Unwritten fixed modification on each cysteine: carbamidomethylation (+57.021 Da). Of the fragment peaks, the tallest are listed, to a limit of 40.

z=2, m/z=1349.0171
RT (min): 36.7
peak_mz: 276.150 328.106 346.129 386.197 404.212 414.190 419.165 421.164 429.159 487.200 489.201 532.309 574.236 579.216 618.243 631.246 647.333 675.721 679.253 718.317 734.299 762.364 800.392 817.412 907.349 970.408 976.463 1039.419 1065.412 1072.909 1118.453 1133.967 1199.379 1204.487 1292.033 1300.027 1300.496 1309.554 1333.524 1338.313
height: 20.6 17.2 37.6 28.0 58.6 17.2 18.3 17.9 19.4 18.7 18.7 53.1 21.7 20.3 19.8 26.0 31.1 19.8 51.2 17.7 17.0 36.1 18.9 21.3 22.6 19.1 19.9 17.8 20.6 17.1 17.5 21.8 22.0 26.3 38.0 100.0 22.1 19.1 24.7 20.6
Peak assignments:
mz,ion
276.150,y(2)
386.197,y(3)-H2O
404.212,y(3)
421.164,b(4)
487.200,internal EEVE
489.201,internal EVEM
532.309,y(4)
647.333,y(5)
679.253,b(6)
762.364,y(6)
907.349,b(8)
1065.412,y(17)-H2O++
1118.453,y(9)-NH3
1204.487,y(10)-H3PO4
1300.027,parent-H3PO4++
1333.524,y(11)-H3PO4
First choice: FGESEEVEMEVES[Phospho]DEEDDKQEK
Certainty: fairly confident, 90%
Formula: C106H162N25O53PS
Share of listed intensity explained: 52%
Protein match: Splicing factor 3A subunit 1 (SF3A1, Q15459)
Species: Homo sapiens
Measured neutral mass: 2696.020 Da

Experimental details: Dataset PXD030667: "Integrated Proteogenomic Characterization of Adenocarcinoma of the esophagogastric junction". Sample species: Homo sapiens. The protease used was trypsin. Analysis was carried out on autoflex.